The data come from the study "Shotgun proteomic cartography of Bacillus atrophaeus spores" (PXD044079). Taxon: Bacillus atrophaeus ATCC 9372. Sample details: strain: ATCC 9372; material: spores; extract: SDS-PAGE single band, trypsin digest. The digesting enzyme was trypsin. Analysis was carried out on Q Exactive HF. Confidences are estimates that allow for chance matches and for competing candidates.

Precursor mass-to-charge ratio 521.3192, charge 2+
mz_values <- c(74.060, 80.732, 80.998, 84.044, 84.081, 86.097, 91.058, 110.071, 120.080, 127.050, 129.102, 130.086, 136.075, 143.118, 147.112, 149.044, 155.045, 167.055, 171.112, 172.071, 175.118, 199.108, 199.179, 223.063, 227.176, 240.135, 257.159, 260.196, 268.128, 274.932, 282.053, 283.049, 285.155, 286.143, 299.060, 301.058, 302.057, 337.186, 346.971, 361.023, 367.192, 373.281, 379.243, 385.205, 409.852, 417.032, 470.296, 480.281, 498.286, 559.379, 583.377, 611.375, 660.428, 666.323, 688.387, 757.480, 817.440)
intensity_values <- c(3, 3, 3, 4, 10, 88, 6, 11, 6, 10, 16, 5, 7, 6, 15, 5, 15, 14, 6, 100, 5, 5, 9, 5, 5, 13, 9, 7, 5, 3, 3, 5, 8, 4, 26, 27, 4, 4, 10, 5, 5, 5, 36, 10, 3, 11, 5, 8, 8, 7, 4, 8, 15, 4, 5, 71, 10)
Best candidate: GNLPTSVLLK (prob. 0.99)
Modifications: none | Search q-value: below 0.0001 | Source protein: Phosphate butyryltransferase (BATR1942_10350, A0ABM5LYY8) | Location: 96-105 | Organism: Bacillus atrophaeus
What each peak is: b2 172.071; imm. L/I 86.097; y7 757.480; y7++ 379.243; y1-H2O 129.102; y1 147.112; y6 660.428; b2-NH3 155.045; int. PTSV 385.205; imm. K-NH3 84.081; int. LL-CO 199.179; a3 257.159; b3 285.155; int. PTSVLL 611.375; y5 559.379; y2 260.196; int. PT-CO 171.112; y3 373.281; y1-NH3 130.086; int. PT 199.108; b3-NH3 268.128; int. LL 227.176; imm. T 74.060